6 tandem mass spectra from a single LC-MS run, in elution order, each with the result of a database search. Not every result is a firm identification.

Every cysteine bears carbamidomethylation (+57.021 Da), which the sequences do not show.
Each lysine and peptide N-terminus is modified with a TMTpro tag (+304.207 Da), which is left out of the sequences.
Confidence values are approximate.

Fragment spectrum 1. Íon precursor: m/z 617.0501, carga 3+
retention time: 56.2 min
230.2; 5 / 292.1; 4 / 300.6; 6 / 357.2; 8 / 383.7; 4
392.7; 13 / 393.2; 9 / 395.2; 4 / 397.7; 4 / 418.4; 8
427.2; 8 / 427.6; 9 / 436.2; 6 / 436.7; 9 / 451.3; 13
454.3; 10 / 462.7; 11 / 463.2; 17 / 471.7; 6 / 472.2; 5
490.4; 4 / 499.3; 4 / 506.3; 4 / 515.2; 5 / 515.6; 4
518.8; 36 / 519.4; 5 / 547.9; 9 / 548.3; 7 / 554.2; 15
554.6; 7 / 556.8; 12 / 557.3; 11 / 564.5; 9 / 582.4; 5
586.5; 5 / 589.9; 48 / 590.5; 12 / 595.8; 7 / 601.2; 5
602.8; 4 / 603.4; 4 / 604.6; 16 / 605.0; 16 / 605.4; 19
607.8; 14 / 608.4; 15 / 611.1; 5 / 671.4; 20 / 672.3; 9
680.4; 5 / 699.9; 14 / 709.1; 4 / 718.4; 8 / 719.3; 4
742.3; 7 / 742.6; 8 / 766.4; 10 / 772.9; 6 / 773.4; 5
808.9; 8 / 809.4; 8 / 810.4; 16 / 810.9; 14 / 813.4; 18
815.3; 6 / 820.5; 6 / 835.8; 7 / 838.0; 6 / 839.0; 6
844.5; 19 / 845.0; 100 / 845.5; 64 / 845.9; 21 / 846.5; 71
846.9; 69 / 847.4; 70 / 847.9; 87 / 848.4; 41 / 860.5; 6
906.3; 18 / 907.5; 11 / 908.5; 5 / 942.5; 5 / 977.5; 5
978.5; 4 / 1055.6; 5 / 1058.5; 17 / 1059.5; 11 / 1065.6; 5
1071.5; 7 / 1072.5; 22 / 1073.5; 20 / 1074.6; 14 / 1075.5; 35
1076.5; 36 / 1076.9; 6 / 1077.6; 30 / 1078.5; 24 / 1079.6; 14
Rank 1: GKLEAAGYK - 0.90
Modified residues: only the fixed ones
Molecular formula: C66[13C]21H144N14[15N]6O22
Fragment matches:
y1 451.3
b3²⁺ 454.3
b4²⁺ 518.8
b5²⁺ 554.2
b6²⁺ 589.9
y3 671.4
y3 M+1 672.3
b8²⁺ 699.9
y4 742.6
y5 813.4
y6 942.5
y7 1055.6

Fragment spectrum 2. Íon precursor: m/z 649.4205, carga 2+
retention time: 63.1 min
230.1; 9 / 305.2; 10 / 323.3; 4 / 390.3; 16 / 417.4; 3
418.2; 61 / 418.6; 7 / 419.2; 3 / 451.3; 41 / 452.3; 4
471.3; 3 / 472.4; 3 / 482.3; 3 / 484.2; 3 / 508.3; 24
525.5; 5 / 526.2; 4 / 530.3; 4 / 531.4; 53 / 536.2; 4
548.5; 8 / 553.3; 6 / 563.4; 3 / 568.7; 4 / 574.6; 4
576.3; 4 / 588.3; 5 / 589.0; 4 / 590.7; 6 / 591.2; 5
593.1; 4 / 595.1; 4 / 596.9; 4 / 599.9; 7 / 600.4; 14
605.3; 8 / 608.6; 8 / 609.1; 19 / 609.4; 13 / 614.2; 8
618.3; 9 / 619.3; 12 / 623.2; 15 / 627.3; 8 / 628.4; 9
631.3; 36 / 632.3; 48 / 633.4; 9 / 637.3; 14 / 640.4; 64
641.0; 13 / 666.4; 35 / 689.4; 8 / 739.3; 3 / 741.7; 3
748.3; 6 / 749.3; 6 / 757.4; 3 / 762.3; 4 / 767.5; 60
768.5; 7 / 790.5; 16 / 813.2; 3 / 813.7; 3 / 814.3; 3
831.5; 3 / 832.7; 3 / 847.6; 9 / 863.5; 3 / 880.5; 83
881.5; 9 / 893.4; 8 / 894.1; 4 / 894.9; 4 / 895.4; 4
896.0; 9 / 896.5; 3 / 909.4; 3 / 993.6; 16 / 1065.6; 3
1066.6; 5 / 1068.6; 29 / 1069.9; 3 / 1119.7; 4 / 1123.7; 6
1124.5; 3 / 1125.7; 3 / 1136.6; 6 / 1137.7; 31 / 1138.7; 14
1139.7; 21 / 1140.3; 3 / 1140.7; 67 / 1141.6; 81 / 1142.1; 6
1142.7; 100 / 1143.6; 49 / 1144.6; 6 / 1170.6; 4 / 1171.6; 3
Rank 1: LLTGTGK - 0.99
Modified residues: only the fixed ones
Molecular formula: C46[13C]14H106N10[15N]4O16
Fragment matches:
a1 390.3
b1 418.2
y1 451.3
y1 M+1 452.3
y2 508.3
b2 531.4
y3 609.4
b3 632.3
b3 M+1 633.4
precursor-H2O²⁺ 640.4
y4 666.4
b4 689.4
y5 767.5
y5 M+1 768.5
b5 790.5
b6 847.6
y6-NH3 863.5
y6 880.5
y6 M+1 881.5

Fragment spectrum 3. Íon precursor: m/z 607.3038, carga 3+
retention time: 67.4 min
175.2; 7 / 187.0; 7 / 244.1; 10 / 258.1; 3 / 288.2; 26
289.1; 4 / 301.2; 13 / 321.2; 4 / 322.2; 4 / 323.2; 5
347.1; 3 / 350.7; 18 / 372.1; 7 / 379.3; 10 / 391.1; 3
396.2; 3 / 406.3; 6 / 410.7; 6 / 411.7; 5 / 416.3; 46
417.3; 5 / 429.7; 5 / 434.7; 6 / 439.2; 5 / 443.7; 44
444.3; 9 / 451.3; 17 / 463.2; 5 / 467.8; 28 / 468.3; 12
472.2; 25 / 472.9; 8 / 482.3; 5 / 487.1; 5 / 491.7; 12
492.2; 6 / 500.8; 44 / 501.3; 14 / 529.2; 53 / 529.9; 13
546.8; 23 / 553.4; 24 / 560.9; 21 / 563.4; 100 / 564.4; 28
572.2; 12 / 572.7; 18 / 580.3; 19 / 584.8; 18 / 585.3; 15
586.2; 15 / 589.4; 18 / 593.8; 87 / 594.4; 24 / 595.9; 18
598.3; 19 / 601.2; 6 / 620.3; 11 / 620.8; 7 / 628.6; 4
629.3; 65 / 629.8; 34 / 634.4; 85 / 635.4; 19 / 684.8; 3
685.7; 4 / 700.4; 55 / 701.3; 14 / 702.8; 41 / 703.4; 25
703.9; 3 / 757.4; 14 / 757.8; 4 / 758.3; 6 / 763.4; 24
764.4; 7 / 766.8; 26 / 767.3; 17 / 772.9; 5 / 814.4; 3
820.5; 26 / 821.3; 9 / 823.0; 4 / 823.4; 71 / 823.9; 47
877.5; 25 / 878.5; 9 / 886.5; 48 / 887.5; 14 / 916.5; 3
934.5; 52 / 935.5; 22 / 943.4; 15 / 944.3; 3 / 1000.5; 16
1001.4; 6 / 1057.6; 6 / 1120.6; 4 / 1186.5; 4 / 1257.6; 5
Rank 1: TFM(ox)GEGGGEAFQIR - 0.65; or TFM(ox)GEGGGEAFQLR - 0.30
These differ only by I and L, which have the same mass.
Fragment matches, taking the likeliest candidate:
y1 175.2
y2 288.2
b1 406.3
y7²⁺ 410.7
y3 416.3
y3 M+1 417.3
y8²⁺ 439.2
b5²⁺ 443.7
y9²⁺ 467.8
b7²⁺ 500.8
b8²⁺ 529.2
b2 553.4
y11²⁺ 560.9
y4 563.4
y4 M+1 564.4
b9-H2O²⁺ 584.8
b9²⁺ 593.8
b10-H2O²⁺ 620.3
b10²⁺ 629.3
y5 634.4
y5 M+1 635.4
b3 700.4
b3 M+1 701.3
b11²⁺ 702.8
b4 757.4
y6 763.4
y6 M+1 764.4
b12²⁺ 766.8
b13-H2O²⁺ 814.4
y7 820.5
y7 M+1 821.3
b13²⁺ 823.4
y8 877.5
y8 M+1 878.5
b5 886.5
b5 M+1 887.5
y9-H2O 916.5
y9 934.5
y9 M+1 935.5
b6 943.4
b6 M+1 944.3
b7 1000.5
b7 M+1 1001.4
b8 1057.6
y11 1120.6
b9 1186.5
b10 1257.6

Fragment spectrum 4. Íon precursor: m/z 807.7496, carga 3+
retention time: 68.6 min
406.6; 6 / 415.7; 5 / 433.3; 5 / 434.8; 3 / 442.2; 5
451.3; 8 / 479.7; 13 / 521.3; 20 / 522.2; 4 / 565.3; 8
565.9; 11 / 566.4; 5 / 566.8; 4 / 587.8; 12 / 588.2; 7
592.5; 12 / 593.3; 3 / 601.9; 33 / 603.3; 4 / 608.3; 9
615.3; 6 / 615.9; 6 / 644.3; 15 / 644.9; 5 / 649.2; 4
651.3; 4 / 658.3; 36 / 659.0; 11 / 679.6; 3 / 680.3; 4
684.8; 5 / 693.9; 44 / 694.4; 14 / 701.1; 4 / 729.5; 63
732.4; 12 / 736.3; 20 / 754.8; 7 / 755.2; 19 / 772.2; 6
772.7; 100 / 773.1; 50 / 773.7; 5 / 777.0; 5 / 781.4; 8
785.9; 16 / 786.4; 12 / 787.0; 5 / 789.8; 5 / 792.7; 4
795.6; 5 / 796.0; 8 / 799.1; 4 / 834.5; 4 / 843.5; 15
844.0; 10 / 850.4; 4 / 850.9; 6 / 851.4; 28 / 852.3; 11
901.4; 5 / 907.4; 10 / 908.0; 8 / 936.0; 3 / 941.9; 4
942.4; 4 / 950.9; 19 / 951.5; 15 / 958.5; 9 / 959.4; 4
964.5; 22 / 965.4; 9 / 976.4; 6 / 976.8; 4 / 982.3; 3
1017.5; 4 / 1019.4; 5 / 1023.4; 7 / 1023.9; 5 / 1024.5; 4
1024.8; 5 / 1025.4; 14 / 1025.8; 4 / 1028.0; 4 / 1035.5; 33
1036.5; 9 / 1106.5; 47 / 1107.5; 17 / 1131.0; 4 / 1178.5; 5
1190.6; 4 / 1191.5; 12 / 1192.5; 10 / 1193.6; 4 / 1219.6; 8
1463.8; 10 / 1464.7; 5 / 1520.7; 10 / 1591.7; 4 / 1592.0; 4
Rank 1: TDAHTAGPFIAAIDQGTTSSR - 0.99
Modified residues: only the fixed ones
Molecular formula: C97[13C]7H166N28[15N]2O36
Fragment matches:
b5²⁺ 415.7
b6²⁺ 451.3
b7²⁺ 479.7
b2 521.3
b2 M+1 522.2
b9²⁺ 601.9
y6 608.3
b10²⁺ 658.3
b11²⁺ 693.9
b12²⁺ 729.5
y14²⁺ 732.4
y7 736.3
b13²⁺ 785.9
b14²⁺ 843.5
y8 851.4
y8 M+1 852.3
b6 901.4
b15²⁺ 907.4
b16²⁺ 936.0
y19²⁺ 950.9
b7 958.5
b7 M+1 959.4
y9 964.5
y9 M+1 965.4
y10 1035.5
y10 M+1 1036.5
y11 1106.5
y11 M+1 1107.5
y12 1219.6
y14 1463.8
y14 M+1 1464.7
y15 1520.7

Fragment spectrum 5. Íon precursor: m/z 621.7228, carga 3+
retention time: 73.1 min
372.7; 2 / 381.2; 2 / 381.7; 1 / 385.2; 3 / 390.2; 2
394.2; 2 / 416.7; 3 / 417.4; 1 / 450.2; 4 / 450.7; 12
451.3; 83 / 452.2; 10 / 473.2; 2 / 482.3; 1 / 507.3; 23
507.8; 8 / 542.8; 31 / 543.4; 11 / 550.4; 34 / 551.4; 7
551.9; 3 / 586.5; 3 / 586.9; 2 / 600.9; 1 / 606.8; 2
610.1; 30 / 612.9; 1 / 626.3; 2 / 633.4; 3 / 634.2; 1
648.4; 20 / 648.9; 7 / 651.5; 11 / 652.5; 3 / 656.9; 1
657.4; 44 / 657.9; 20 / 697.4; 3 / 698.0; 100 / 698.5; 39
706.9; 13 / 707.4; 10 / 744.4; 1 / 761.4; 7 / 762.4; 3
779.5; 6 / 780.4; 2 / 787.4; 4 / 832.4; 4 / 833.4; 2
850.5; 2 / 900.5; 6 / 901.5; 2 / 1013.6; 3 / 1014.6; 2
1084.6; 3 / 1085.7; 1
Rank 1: GQPTVILAQTVK - 0.99
Modified residues: only the fixed ones
Molecular formula: C72[13C]14H149N17[15N]4O23
Fragment matches:
b6²⁺ 450.7
y1 451.3
y1 M+1 452.2
b7²⁺ 507.3
b8²⁺ 542.8
y2 550.4
y2 M+1 551.4
b9²⁺ 606.8
y3-H2O 633.4
b10-H2O²⁺ 648.4
y3 651.5
y3 M+1 652.5
b10²⁺ 657.4
b11-H2O²⁺ 698.0
b11²⁺ 706.9
y4-H2O 761.4
y4-H2O M+1 762.4
y4 779.5
y4 M+1 780.4
b5 787.4
y5-H2O 832.4
y5-H2O M+1 833.4
y5 850.5
b6 900.5
b6 M+1 901.5
b7 1013.6
b7 M+1 1014.6
b8 1084.6
b8 M+1 1085.7

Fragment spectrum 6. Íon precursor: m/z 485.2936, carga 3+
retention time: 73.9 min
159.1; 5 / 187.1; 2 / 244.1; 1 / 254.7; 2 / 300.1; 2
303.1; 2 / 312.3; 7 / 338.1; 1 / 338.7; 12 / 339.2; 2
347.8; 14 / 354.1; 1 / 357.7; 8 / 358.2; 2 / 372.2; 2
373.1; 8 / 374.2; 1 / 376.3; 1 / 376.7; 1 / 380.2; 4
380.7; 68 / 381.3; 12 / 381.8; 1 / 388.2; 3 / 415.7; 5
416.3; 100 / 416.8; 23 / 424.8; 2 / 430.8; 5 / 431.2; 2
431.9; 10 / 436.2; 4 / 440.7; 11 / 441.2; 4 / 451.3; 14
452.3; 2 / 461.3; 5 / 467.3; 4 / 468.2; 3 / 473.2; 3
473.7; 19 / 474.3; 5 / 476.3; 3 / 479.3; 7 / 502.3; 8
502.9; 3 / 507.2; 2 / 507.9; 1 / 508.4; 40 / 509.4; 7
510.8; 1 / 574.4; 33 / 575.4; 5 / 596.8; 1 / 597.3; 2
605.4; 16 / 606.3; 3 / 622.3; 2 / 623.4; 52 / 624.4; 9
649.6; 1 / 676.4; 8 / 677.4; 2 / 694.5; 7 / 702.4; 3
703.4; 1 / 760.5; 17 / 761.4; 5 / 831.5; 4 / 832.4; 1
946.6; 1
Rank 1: GVLWADGK - 0.99
Modified residues: only the fixed ones
Molecular formula: C55[13C]14H110N12[15N]4O17
Fragment matches:
Imm-W 159.1
y3²⁺ 312.3
y4-H2O²⁺ 338.7
y4²⁺ 347.8
b4²⁺ 380.7
b5²⁺ 416.3
y5-H2O²⁺ 431.9
y5²⁺ 440.7
y1 451.3
y1 M+1 452.3
b2 461.3
b6²⁺ 473.7
b7²⁺ 502.3
y2 508.4
y2 M+1 509.4
b3 574.4
b3 M+1 575.4
y3-H2O 605.4
y3-H2O M+1 606.3
y3 623.4
y3 M+1 624.4
y4-H2O 676.4
y4-H2O M+1 677.4
y4 694.5
b4 760.5
b4 M+1 761.4
b5 831.5
b5 M+1 832.4

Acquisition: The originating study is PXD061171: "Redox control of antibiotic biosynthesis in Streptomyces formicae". The specimen is from Streptomyces formicae. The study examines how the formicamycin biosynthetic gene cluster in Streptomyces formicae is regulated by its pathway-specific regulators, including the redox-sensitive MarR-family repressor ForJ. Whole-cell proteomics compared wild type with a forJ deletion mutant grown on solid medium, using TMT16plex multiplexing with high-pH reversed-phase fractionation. The sample: material: whole-cell biomass; medium: SFM agar; time: 5 days growth. The protease used was trypsin. Spectra were recorded on Orbitrap Eclipse using CID fragmentation. Low-resolution MS/MS; allow 0.5 m/z on fragment masses.